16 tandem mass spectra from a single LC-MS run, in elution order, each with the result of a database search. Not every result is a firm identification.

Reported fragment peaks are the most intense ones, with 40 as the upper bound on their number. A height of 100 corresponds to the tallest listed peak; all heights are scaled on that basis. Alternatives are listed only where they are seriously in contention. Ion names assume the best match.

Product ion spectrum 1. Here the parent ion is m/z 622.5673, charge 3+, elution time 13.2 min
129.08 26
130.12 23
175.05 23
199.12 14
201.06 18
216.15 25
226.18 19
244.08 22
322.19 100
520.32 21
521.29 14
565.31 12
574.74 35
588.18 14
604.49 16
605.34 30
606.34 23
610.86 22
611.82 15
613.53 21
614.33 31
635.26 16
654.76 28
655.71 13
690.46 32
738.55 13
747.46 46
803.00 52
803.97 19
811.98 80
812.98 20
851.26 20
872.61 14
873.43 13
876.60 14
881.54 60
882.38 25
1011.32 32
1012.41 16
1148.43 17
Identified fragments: none made
Match: not identified

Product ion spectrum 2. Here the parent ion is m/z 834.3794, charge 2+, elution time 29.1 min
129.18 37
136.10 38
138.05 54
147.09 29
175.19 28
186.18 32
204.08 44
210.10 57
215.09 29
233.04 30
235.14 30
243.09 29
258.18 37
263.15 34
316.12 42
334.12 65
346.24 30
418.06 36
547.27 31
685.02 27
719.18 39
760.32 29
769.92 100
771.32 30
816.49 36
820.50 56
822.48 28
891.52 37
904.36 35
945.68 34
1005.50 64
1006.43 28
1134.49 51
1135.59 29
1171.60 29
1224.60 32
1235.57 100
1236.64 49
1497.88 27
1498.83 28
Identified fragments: none made
Match: unidentified

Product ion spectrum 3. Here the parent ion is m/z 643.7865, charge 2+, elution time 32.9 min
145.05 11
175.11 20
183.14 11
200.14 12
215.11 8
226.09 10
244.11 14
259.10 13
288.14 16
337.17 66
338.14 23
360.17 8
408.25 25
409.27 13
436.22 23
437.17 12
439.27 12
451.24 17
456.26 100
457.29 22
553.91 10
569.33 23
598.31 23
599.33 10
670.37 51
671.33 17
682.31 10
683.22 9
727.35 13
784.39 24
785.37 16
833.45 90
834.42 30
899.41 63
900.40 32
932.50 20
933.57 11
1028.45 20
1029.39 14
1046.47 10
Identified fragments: y1 at 175.11 | y2 at 288.14 | y3 at 451.24 | y4 at 598.31 | y5 at 727.35 | y6 at 784.39 | y7 at 899.41 | y8 at 1028.45 | b2 at 145.05 | b3 at 259.10 | a4 at 360.17 | y4 M+1 at 599.33 | y7 M+1 at 900.40 | y8 M+1 at 1029.39
Match: SGNEN[+0.9840]GEFYLR [90%]
PTMs: deamidation on N5

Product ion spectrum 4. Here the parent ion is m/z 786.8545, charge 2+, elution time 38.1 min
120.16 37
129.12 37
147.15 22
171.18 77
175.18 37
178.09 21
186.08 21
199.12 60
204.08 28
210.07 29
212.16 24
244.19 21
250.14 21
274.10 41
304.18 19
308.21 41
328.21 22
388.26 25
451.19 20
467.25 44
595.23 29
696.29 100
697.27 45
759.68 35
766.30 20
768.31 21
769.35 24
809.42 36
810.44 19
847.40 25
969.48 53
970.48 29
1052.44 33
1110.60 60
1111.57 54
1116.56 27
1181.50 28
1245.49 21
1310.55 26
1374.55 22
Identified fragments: y1 at 175.18 | y2 at 304.18 | y3 at 467.25 | y4 at 595.23 | y5 at 696.29 | y6 at 809.42 | y7 at 969.48 | y8 at 1116.56 | y9 at 1245.49 | y10 at 1374.55 | b2 at 199.12 | b3 at 328.21 | a2 at 171.18 | y5 M+1 at 697.27 | y6 M+1 at 810.44 | y7 M+1 at 970.48
Match: VVEQ[+0.9840]M[+15.9949]C[+57.0215]ITQYER [98%]
PTMs: deamidation on Q4, oxidation on M5 and carbamidomethylation on C6

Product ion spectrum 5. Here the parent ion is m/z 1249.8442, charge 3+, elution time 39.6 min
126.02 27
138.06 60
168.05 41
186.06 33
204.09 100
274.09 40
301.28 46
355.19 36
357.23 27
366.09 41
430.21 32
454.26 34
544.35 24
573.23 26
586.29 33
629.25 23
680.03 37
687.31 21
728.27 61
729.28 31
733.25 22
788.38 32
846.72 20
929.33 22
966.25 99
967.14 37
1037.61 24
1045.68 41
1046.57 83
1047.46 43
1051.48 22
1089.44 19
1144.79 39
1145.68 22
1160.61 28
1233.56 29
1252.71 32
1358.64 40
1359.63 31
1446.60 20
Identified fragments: y3 at 301.28 | y4 at 430.21 | y6 at 586.29 | y7 at 687.31 | y8 at 788.38 | y11 at 1160.61 | y13 at 1358.64 | y13++ at 680.03 | y19++ at 966.25 | b6 at 629.25 | b7 at 728.27 | y10 or y20++ at 1045.68 | b7 M+1 at 729.28 | y13 M+1 at 1359.63
Match: NC[+57.0215]PGAEVPEGEC[+57.0215]C[+57.0215]PVC[+57.0215]PDGSESPTDQETTGVEGPK as its M+1 isotope [70%] / NC[+57.0215]PGAEVPEGEC[+57.0215]C[+57.0215]PVC[+57.0215]PDGSESPTDQ[+0.9840]ETTGVEGPK [10%]

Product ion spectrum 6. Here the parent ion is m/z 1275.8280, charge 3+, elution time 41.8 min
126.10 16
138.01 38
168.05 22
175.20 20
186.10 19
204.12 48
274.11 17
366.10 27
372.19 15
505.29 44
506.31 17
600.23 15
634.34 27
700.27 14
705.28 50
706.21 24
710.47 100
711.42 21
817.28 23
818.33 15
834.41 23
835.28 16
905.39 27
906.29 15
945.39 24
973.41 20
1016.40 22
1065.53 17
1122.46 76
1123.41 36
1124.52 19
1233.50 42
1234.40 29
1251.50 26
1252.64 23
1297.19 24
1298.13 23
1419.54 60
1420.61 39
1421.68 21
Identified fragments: y1 at 175.20 | y4 at 505.29 | y5 at 634.34 | y6 at 705.28 | y7 at 834.41 | y8 at 905.39 | y9 at 1065.53 | y10 at 1122.46 | y11 at 1251.50 | y13 at 1419.54 | y13++ at 710.47 | y25++ at 1297.19 | b8 at 817.28 | b9 at 945.39 | b10 at 1016.40 | b12 at 1233.50 | b7-H2O at 700.27 | y4 M+1 at 506.31 | y6 M+1 at 706.21 | b8 M+1 at 818.33 | y7 M+1 at 835.28 | y8 M+1 at 906.29 | y10 M+1 at 1123.41 | b12 M+1 at 1234.40 | y13 M+1 at 1420.61
Match: C[+57.0215]PGC[+57.0215]GQ[+0.9840]GVQAGC[+57.0215]PGGC[+57.0215]VEEEDGGSPAEGC[+57.0215]AEAEGC[+57.0215]LR [70%] / C[+57.0215]PGC[+57.0215]GQGVQ[+0.9840]AGC[+57.0215]PGGC[+57.0215]VEEEDGGSPAEGC[+57.0215]AEAEGC[+57.0215]LR [10%]

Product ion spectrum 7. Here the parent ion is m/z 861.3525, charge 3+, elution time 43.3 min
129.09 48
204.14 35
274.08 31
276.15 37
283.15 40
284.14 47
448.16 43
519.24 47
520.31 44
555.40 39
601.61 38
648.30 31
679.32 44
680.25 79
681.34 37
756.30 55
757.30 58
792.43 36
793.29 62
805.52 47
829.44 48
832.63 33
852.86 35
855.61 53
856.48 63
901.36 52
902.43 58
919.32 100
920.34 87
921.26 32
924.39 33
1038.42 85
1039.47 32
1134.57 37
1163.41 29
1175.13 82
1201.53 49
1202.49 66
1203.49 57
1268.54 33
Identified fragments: y2 at 276.15 | y4 at 448.16 | y5 at 519.24 | y6 at 679.32 | y7 at 792.43 | y9 at 1038.42 | y11 at 1268.54 | y15++ at 832.63 | b6 at 756.30 | b7 at 919.32 | b10 at 1201.53 | y1-H2O at 129.09 | b7-H2O at 901.36 | precursor-H2O+++ at 855.61 | y9 M+1 at 1039.47
Match: EEC[+57.0215]EHAYPGQITQ[+0.9840]N[+0.9840]MLC[+57.0215]AGDEK [35%] / EEC[+57.0215]EHAYPGQ[+0.9840]ITQN[+0.9840]MLC[+57.0215]AGDEK [10%]

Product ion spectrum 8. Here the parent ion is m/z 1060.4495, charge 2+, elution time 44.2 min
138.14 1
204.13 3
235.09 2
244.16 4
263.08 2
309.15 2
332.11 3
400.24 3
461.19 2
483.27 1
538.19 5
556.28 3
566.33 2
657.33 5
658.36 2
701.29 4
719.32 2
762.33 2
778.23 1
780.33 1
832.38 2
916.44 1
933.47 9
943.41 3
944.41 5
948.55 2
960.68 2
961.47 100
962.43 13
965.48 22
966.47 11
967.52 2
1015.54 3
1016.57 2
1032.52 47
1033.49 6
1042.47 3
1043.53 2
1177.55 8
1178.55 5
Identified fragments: y2 at 204.13 | y4 at 400.24 | y6 at 657.33 | y9 at 965.48 | y11 at 1177.55 | b2 at 263.08 | b8 at 943.41 | b3-H2O at 332.11 | b4-H2O at 461.19 | b7-H2O at 762.33 | a2 at 235.09 | y6 M+1 at 658.36 | y9 M+1 at 966.47 | y11 M+1 at 1178.55
Match: DFSEDQ[+0.9840]GYPDPPNPC[+57.0215]PVGK [85%]
PTMs: deamidation on Q6 and carbamidomethylation on C15

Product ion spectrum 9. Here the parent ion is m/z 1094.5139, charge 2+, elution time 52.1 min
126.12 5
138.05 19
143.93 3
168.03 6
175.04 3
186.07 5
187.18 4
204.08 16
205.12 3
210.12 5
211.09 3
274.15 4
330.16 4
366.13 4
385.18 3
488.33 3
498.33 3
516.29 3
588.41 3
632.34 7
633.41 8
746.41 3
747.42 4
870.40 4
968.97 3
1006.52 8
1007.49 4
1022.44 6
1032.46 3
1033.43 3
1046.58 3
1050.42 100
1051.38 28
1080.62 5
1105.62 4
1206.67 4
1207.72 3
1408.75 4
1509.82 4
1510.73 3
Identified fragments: y5 at 632.34 | y6 at 746.41 | y8 at 1006.52 | y9 at 1105.62 | y10 at 1206.67 | y12 at 1408.75 | y13 at 1509.82 | b3 at 274.15 | b5 at 516.29 | b4-H2O at 385.18 | b5-H2O at 498.33 | a5 at 488.33 | y8 M+1 at 1007.49 | y10 M+1 at 1207.72 | y13 M+1 at 1510.73
Match: GESELYTSDTVMQ[+0.9840]NPQFIK [35%] / GESELYTSDTVMQNPQ[+0.9840]FIK [30%] / GESELYTSDTVMQN[+0.9840]PQFIK [20%]

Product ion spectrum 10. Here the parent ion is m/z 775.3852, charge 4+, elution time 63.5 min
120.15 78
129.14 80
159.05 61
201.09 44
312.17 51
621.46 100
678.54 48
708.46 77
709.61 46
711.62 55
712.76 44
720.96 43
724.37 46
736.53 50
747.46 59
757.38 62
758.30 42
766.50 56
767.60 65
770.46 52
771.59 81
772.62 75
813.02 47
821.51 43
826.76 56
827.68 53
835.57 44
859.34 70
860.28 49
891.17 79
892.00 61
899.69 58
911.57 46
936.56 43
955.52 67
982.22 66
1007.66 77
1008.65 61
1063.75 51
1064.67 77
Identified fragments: y2 at 312.17 | y5 at 621.46 | y6 at 708.46 | y7 at 821.51 | y8 at 936.56 | y9 at 1064.67 | y14++ at 771.59 | y15++ at 835.57 | y18++ at 1007.66 | b7 at 859.34 | F immonium at 120.15 | W immonium at 159.05 | y6 M+1 at 709.61 | b7 M+1 at 860.28
Match: LQETSNWLLSQQ[+0.9840]QADGSFQDLSPVIHR [25%] / LQETSNWLLSQ[+0.9840]QQADGSFQDLSPVIHR [20%] / LQETSNWLLSQQQ[+0.9840]ADGSFQDLSPVIHR [15%] / LQ[+0.9840]ETSNWLLSQQQADGSFQDLSPVIHR [10%]

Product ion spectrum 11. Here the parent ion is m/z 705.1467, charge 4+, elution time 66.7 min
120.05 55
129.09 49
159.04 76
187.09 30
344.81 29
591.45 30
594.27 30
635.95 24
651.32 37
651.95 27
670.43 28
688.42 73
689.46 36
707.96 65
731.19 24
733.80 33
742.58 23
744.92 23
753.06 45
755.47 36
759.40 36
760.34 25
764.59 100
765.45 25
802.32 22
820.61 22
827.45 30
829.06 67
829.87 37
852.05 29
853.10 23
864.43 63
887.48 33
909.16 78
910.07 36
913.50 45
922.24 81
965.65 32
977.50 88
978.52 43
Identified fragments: y5 at 591.45 | y6 at 688.42 | y6++ at 344.81 | y7 at 759.40 | y8 at 887.48 | b10++ at 635.95 | b12++ at 753.06 | b14++ at 852.05 | b15++ at 909.16 | b16++ at 965.65 | y6-H2O at 670.43 | F immonium at 120.05 | y6 M+1 at 689.46
Match: LPLRITYYHLSFPTNIQAPAVVFR as its M+1 isotope [90%]
PTMs: none

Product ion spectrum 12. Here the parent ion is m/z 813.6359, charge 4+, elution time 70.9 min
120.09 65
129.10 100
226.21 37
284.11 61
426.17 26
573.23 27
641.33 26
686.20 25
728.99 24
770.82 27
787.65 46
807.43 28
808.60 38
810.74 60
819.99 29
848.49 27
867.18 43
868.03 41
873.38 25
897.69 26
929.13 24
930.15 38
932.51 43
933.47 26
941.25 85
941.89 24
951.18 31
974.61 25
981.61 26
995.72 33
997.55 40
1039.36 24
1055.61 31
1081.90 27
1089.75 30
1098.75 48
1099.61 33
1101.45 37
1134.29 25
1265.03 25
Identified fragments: y3 at 426.17 | y4 at 573.23 | y9 at 1101.45 | y15++ at 941.25 | y18++ at 1098.75 | y19++ at 1134.29 | y22++ at 1265.03 | b9 at 810.74 | b3-H2O at 226.21 | a2 at 129.10 | b15++ or y5 at 686.20 | b12 or y17++ at 1055.61 | F immonium at 120.09
Match: GVSVGPILSSSASDIFC[+57.0215]DNEN[+0.9840]GPNFLFHNR [40%] / GVSVGPILSSSASDIFC[+57.0215]DNENGPNFLFHNR as its M+1 isotope [40%] / GVSVGPILSSSASDIFC[+57.0215]DN[+0.9840]ENGPNFLFHNR [5%]

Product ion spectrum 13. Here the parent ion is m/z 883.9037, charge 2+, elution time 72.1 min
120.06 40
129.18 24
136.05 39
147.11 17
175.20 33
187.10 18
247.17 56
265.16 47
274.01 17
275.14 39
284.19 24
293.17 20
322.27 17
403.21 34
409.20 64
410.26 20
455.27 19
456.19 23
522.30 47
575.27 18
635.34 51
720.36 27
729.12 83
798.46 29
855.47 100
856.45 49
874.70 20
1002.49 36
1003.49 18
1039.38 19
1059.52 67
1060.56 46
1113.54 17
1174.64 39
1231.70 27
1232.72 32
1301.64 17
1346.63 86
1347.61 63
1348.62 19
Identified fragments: y1 at 175.20 | y2 at 322.27 | y3 at 409.20 | y4 at 522.30 | y5 at 635.34 | y6 at 798.46 | y7 at 855.47 | y8 at 1002.49 | y9 at 1059.52 | y10 at 1174.64 | y11 at 1231.70 | y12 at 1346.63 | b2 at 293.17 | b2-H2O at 275.14 | b3-H2O at 403.21 | b5-H2O at 575.27 | a2 at 265.16 | precursor-H2O++ at 874.70 | F immonium at 120.06 | Y immonium at 136.05 | y3 M+1 at 410.26 | y7 M+1 at 856.45 | y8 M+1 at 1003.49 | y9 M+1 at 1060.56 | y12 M+1 at 1347.61
Match: EYQN[+0.9840]GDGFGYLLSFR [90%]
PTMs: deamidation on N4

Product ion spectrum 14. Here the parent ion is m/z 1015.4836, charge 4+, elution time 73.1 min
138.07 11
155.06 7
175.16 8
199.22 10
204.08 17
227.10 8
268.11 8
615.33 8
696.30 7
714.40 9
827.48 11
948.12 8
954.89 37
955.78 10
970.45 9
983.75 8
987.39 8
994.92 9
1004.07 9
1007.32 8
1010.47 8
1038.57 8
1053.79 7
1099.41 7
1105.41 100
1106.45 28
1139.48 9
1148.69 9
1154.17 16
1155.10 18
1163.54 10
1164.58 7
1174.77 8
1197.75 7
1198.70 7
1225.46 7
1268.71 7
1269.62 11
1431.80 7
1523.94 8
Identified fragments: y1 at 175.16 | y9 at 1038.57 | y22++ at 1268.71 | y25+++ at 954.89 | y26+++ at 983.75 | y31+++ at 1154.17 | b2 at 227.10 | a2 at 199.22 | y19-NH3++ or y19-H2O++ at 1139.48
Match: LLQDEFPGIPSPLDAAVEC[+57.0215]HRGEC[+57.0215]QAEGVLFFQGDR as its M+1 isotope [25%] / LLQDEFPGIPSPLDAAVEC[+57.0215]HRGEC[+57.0215]Q[+0.9840]AEGVLFFQGDR [20%]

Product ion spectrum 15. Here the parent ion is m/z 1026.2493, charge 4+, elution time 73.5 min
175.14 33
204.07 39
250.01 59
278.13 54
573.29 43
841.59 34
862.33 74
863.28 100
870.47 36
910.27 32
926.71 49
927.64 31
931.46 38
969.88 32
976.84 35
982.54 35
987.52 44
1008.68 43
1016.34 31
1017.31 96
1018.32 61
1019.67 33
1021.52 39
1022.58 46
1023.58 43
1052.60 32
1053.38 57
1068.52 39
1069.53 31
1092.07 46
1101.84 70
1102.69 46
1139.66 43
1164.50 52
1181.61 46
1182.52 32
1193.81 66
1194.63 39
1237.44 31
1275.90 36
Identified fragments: y1 at 175.14 | y15++ at 841.59 | y25+++ at 987.52 | y27+++ at 1052.60 | y30+++ at 1193.81 | y31+++ at 1237.44 | b2 at 278.13 | a2 at 250.01 | y28+++ or b27+++ at 1101.84 | precursor-H2O++++ at 1021.52
Match: NYNMYIFPVHWQFGQLDQ[+0.9840]HPIDGYLSHTELAPLR as its M+1 isotope [30%] / NYNMYIFPVHWQFGQ[+0.9840]LDQHPIDGYLSHTELAPLR as its M+1 isotope [30%]

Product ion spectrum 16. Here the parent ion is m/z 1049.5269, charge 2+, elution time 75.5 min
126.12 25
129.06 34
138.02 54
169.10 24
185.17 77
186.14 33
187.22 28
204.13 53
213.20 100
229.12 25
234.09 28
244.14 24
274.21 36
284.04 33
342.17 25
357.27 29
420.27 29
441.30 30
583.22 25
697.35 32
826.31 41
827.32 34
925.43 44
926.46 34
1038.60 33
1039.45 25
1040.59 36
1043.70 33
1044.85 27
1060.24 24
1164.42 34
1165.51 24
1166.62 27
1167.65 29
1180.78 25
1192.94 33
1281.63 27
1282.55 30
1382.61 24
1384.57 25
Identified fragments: y2 at 234.09 | y3 at 420.27 | y4 at 583.22 | y5 at 697.35 | y6 at 826.31 | y7 at 925.43 | y8 at 1038.60 | y9 at 1167.65 | y10 at 1281.63 | y11 at 1382.61 | b2 at 213.20 | b4 at 441.30 | y1-H2O at 129.06 | a2 at 185.17 | precursor-H2O++ at 1040.59 | y8 M+1 at 1039.45
Match: VLLDAGFTNELVQ[+0.9840]NYWSK [95%]
PTMs: deamidation on Q13

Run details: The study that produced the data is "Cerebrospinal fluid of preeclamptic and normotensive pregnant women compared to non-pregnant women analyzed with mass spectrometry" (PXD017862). Material from Homo sapiens was analysed. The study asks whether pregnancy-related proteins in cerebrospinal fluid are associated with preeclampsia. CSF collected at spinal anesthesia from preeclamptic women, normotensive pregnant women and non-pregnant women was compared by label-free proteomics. CSF (1 mL) taken before anesthetic administration, centrifuged within one hour, stored at -80 °C; label-free LC-MS/MS on an Orbitrap Fusion Lumos. Conditions of this sample: material: cerebrospinal fluid; clinical group: non-pregnant. Digest: trypsin. How were the spectra acquired? On Orbitrap Fusion Lumos, using HCD. MS2 resolution: low (0.5 m/z tolerance).